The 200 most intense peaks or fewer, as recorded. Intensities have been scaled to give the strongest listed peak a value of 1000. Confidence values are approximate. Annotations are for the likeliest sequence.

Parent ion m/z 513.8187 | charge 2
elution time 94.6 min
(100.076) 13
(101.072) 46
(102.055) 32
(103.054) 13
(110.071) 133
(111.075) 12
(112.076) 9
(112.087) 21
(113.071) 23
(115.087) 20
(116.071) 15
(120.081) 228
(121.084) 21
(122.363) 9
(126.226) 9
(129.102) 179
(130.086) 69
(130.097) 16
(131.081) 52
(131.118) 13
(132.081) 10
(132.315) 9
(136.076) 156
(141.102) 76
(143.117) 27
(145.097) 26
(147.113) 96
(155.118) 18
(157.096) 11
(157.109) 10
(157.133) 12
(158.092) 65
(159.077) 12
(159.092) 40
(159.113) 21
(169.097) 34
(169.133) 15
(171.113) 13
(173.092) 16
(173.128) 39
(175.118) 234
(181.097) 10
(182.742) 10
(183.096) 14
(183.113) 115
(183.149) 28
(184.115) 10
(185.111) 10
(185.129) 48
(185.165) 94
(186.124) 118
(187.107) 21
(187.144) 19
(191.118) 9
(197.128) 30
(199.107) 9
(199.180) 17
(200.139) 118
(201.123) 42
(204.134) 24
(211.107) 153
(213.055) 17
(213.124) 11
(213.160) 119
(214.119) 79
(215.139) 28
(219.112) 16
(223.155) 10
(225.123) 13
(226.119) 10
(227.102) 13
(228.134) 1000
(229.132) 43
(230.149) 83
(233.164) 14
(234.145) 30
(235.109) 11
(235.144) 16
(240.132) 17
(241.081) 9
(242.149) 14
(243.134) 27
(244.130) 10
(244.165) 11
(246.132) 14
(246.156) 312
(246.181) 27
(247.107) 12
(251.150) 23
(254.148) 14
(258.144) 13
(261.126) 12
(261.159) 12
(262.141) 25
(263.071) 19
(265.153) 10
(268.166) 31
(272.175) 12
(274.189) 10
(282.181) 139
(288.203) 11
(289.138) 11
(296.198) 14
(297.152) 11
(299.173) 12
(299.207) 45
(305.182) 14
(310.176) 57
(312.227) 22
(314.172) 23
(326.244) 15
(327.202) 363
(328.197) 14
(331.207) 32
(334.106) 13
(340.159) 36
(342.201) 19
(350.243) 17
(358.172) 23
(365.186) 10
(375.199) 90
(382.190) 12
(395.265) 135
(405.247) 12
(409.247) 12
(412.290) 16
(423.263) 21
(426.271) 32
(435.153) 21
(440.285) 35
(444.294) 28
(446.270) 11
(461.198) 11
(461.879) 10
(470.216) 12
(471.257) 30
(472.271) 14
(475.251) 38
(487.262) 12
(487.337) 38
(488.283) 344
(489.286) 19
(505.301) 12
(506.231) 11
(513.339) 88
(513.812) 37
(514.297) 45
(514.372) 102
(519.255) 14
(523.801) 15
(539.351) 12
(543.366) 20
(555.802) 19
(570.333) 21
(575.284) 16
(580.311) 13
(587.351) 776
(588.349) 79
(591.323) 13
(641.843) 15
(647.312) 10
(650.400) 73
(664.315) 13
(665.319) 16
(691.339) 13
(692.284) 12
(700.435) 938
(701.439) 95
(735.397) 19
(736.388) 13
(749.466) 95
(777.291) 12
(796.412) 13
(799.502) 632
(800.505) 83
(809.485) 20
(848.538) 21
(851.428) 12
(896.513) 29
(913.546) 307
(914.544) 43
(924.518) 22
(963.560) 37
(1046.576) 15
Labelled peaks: 175.12: y1 +R | 246.16: y2 +A | 375.20: y3 +E | 488.28: y4 +L | 587.35: y5 +V | 700.44: y6 +L | 799.50: y7 +V | 913.55: y8 +N | 228.13: b2 +IN | 327.20: b3 +V | 440.29: b4 +L | 539.35: b5 +V | 157.11: y1-18 | 158.09: y1-17 | 229.13: y2-17 | 358.17: y3-17 | 471.26: y4-17 | 896.51: y8-17 | 211.11: b2-17 | 310.18: b3-17 | 423.26: b4-17 | 200.14: a2 | 299.21: a3 | 412.29: a4 | 505.30: precursor-17^2+ | 185.17: internal VL-28 | 186.12: internal NV-28 | 213.16: internal VL | 214.12: internal NV | 215.14: internal LE-28 | 225.12: internal LE-18 | 243.13: internal LE | 312.23: internal VLV | 314.17: internal LEA | 326.24: internal LVL | 342.20: internal VLE | 426.27: internal NVLV | 102.06: E immonium | 112.09: R-17 immonium | 489.29: y4 iso1 | 588.35: y5 iso1 | 701.44: y6 iso1 | 800.51: y7 iso1 | 914.54: y8 iso1
Best hit: INVLVLEAR (0.99)
PTMs: none
Molecular formula: C46H83N13O13
Precursor mass error: -0.5 ppm
Matched intensity: 62%
From protein: Amine oxidase [flavin-containing] A (Maoa, Q64133)
Neutral mass: 1025.623 Da
Stretches of unproven order: none

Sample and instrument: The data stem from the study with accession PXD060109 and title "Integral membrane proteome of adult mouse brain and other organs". Derived from Mus musculus. Sample details: genotype: wild type; material: lung; extract: integral membrane fraction (carbonate-extracted); time: adult. Proteins were cut into peptides with trypsin.